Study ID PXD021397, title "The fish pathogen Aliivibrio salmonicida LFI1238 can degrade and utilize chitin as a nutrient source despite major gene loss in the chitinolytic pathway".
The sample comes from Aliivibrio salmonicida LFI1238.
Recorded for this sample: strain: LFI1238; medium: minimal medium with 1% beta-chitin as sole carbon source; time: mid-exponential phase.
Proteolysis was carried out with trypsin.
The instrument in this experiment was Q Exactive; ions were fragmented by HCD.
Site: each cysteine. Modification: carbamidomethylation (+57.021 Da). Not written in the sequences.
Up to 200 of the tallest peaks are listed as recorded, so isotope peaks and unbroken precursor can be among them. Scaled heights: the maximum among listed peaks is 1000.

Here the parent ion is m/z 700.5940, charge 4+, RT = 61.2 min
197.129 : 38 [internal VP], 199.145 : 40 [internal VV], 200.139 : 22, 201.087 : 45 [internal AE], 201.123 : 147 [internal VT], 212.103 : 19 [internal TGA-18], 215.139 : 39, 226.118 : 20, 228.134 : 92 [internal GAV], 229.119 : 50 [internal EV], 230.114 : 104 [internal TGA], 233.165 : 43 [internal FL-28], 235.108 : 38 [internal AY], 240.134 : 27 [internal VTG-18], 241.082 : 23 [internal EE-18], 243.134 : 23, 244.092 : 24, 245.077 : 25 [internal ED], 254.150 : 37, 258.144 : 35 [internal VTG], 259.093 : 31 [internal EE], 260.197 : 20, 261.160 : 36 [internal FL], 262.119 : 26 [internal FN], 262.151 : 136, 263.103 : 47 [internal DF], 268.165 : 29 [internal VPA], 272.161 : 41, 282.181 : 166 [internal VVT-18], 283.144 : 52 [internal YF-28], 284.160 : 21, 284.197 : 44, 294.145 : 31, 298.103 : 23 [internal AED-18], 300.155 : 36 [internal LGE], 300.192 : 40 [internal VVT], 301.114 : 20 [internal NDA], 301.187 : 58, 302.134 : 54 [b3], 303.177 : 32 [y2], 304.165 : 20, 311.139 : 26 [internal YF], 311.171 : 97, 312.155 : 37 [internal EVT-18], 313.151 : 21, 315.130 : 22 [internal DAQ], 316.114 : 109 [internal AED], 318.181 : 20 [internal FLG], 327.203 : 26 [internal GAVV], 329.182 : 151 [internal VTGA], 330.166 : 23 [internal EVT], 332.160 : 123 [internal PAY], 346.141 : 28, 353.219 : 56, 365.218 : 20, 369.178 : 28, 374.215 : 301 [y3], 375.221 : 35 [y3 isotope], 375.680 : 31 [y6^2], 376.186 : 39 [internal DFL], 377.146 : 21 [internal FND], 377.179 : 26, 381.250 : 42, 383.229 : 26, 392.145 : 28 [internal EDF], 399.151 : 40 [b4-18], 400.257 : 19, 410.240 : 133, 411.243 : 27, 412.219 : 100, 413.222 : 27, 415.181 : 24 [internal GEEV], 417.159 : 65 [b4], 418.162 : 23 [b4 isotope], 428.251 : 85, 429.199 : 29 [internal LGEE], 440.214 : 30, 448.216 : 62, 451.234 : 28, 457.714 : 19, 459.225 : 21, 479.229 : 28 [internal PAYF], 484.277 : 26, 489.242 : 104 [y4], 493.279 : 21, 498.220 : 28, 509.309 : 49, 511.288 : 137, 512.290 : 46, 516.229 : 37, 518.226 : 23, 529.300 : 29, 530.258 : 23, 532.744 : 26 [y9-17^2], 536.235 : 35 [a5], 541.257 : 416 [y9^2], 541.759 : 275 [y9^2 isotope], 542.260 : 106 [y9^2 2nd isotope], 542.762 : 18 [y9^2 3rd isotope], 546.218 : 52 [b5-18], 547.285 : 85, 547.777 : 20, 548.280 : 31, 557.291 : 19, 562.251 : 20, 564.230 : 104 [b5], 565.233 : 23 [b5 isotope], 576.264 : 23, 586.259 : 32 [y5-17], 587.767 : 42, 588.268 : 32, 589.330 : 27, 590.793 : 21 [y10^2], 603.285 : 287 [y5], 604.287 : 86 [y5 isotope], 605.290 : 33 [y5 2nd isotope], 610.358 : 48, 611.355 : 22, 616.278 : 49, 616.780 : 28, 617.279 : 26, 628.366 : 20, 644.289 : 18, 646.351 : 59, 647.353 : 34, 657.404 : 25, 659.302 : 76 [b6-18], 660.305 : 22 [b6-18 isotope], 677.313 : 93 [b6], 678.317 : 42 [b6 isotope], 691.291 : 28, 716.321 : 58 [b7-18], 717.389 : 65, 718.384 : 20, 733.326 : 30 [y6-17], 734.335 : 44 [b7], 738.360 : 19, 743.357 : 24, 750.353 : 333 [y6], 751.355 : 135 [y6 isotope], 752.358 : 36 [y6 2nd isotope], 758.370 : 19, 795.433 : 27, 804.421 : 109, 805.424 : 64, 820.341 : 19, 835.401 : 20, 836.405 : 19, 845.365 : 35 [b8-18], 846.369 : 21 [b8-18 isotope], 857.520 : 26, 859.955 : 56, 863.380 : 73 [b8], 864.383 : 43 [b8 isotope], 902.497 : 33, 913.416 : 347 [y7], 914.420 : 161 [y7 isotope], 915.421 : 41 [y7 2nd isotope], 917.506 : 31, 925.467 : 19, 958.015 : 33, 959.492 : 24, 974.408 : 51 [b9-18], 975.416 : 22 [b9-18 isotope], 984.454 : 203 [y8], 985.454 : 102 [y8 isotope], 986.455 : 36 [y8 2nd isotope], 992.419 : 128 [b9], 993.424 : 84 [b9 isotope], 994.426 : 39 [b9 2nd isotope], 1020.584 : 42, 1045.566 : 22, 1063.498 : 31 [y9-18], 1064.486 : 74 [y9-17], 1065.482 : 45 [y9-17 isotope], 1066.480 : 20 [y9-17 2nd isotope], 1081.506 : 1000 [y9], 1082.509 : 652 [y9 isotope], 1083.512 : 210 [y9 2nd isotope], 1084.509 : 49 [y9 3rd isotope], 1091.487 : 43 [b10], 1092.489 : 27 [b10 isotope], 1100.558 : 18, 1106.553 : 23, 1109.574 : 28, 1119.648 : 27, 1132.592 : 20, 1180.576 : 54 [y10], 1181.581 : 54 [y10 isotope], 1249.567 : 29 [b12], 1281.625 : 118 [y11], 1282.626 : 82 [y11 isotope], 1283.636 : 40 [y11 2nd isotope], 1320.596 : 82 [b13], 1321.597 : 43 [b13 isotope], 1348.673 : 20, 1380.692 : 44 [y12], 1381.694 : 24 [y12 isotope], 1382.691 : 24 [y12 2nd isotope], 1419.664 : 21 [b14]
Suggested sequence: TAEDFLGEEVTGAVVTVPAYFNDAQR - secure
Molecular formula: C124H187N31O43
Theoretical neutral mass: 2798.3399 Da
Mass error: +2.5 ppm
Backbone bonds with an ion: 21 of 25
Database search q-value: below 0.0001
Source protein: Chaperone protein DnaK (dnaK, B6EKA1)
Protein positions: 125-150
Organism: Aliivibrio salmonicida
Stretches of unproven order: T1-E3, T11-G12, Q25-R26
Likely co-fragmented peptide: AIVAEVNEAASGALSAVVADSR/3 at m/z 700.71, with y2 262.15, b3 284.20, y3 377.18, y4 448.22, b5 484.28, y5 547.29, y6 646.35, y7 717.39, y8 804.42, y9 917.51, y11 1045.57, y12 1132.59